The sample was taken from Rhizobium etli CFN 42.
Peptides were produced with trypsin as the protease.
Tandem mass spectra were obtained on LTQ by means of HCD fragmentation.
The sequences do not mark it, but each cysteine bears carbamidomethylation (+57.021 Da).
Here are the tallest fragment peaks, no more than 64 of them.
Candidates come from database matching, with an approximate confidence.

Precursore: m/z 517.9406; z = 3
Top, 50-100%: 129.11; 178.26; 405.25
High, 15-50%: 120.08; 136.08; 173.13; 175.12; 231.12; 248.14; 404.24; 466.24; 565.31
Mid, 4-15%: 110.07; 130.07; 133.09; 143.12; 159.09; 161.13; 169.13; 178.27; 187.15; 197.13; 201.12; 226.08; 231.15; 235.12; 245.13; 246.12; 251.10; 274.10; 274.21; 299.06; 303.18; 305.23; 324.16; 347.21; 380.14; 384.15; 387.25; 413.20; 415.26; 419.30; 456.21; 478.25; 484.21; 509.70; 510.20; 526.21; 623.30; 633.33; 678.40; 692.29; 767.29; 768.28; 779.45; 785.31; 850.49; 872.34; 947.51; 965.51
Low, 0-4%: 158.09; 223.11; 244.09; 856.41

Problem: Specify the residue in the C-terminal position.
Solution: R, arginine.

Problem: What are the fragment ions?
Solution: y1 +R at 175.12; y2 +Q at 303.18; y3 +Y at 466.24; y4 +V at 565.31; y5 +L at 678.40; y6 +T at 779.45; y7 +A at 850.49; y8 +D at 965.51; b2 +SI at 201.12; y1-17 at 158.09; y8-18 at 947.51; b5-18 at 456.21; b9-18 at 856.41; a2 at 173.13; int. SDA at 274.10; Y immonium at 136.08

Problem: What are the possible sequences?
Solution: SISDALDATLVYQR (99%)

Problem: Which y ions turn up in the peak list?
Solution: y1, y2, y3, y4, y5, y6, y7 and y8.

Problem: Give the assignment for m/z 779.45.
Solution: At m/z 779.45: y6, corresponding to the last 6 residues (TLVYQR), charge 1+.

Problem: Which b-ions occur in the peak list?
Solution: b2.

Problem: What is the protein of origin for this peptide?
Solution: N-formylglutamate amidohydrolase protein (RHE_CH02888, Q2K680), residues 42 to 55.